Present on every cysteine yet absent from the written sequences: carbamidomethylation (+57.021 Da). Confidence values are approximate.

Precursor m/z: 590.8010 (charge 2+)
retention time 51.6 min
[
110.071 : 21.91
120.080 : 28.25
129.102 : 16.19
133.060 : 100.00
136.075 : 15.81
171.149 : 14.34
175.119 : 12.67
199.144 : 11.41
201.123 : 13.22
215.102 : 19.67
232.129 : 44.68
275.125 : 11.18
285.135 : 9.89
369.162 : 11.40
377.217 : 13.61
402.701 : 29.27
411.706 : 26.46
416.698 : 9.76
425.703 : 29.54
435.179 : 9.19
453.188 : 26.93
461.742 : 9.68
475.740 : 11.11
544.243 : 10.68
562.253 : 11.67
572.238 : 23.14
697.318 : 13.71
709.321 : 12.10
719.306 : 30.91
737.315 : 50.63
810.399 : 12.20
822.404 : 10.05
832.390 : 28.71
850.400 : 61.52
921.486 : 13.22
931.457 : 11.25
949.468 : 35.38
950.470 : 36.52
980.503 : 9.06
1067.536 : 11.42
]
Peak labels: 133.060 is y1 | 850.400 is b6 | 737.315 is b5 | 232.129 is y2 | 950.470 is b7 13C | 949.468 is b7 | 719.306 is b5-H2O | 425.703 is b6++ | 832.390 is b6-H2O | 120.080 is imm. F | 453.188 is b3 | 572.238 is b4-H2O | 110.071 is imm. H | 215.102 is y2-NH3 | 171.149 is internal VV-CO | 709.321 is a5 | 199.144 is internal VV | 369.162 is b5++ | 931.457 is b7-H2O | 275.125 is internal HH | 822.404 is a6 | 285.135 is internal HF | 416.698 is b6-H2O++ | 435.179 is b3-H2O
Likeliest peptide: EWHHFLVVN [99%]
PTMs: none | Theoretical neutral mass: 1179.5825 Da | Mass error: +4.2 ppm | Cleavages seen: 5 of 8 | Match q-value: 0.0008 | Measured neutral mass: 1179.587 Da | Cleavage: one end was not made by the enzyme | Order taken from the database: E1-H3, H4-F5

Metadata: Species: Zalophus californianus. The sample: material: cerebrospinal fluid; setting: stranded animals in rehabilitation, collected post-mortem. Digestion protease: trypsin. Instrument: Orbitrap Fusion Lumos.